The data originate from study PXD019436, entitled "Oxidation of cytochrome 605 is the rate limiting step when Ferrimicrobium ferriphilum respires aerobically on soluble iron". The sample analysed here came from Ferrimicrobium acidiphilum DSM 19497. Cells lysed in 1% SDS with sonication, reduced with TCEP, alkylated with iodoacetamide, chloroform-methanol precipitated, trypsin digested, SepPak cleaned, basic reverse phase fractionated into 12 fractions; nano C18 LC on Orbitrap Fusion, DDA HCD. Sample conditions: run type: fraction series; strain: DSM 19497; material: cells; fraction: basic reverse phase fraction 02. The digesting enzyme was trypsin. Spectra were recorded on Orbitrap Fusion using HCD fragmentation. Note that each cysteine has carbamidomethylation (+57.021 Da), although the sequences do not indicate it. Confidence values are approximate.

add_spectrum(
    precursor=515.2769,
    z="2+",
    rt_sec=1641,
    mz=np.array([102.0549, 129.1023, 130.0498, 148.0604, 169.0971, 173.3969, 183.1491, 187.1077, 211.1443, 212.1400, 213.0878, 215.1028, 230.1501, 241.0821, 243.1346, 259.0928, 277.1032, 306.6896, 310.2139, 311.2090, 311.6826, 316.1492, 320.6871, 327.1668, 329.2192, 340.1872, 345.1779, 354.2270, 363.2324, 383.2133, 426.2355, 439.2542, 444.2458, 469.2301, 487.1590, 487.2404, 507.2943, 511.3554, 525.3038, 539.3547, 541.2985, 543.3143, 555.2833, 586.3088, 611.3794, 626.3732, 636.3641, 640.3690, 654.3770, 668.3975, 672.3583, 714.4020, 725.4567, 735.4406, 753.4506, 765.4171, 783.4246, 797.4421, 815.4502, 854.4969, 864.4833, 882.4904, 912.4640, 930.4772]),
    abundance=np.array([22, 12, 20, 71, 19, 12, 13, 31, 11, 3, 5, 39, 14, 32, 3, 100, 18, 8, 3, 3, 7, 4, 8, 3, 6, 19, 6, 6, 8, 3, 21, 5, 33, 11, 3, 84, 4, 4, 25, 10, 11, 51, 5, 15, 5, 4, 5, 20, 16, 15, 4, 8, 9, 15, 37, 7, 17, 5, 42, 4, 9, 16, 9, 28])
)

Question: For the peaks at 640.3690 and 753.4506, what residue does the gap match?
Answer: A residue mass of 113.0841, that of leucine or isoleucine (L/I), matches the observed gap of 113.0816.

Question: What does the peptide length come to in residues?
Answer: It has 9 residues.

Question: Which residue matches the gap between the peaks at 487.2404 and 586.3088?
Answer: Gap: 99.0684 | Match: valine (V) | Residue mass: 99.0684

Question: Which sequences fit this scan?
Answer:
- VDTKVPIEE (0.99)

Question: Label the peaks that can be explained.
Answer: imm. E at 102.0549, y1-18 at 130.0498, y1 at 148.0604, internal PI-28 at 183.1491, a2 at 187.1077, internal PI at 211.1443, internal TK-18 at 212.1400, b2 at 215.1028, internal TK at 230.1501, internal IE at 243.1346, y2-18 at 259.0928, y2 at 277.1032, internal VPI at 310.2139, internal TKV-18 at 311.2090, b6-18^2 at 311.6826, b3 at 316.1492, b6^2 at 320.6871, internal DTK-18 at 327.1668, internal TKV at 329.2192, internal PIE at 340.1872, internal DTK at 345.1779, b4-18 at 426.2355, internal VPIE at 439.2542, b4 at 444.2458, y4-18 at 469.2301, y4 at 487.2404, b5-18 at 525.3038, b5 at 543.3143, y5 at 586.3088, b6 at 640.3690, y6 at 714.4020, a7 at 725.4567, b7-18 at 735.4406, b7 at 753.4506, y7-18 at 797.4421, y7 at 815.4502, a8 at 854.4969, b8-18 at 864.4833, b8 at 882.4904, y8-18 at 912.4640, y8 at 930.4772

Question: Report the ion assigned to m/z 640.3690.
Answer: Identity of m/z 640.3690: b6 - the first 6 residues (VDTKVP), charge 1+.

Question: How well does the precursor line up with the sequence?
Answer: The calculated value is m/z 515.2768, and the resulting error is +0.2 ppm.

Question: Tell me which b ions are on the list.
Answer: b2, b3, b4, b5, b6, b7 and b8.

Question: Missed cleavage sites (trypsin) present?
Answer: Total missed: 1 (after K4).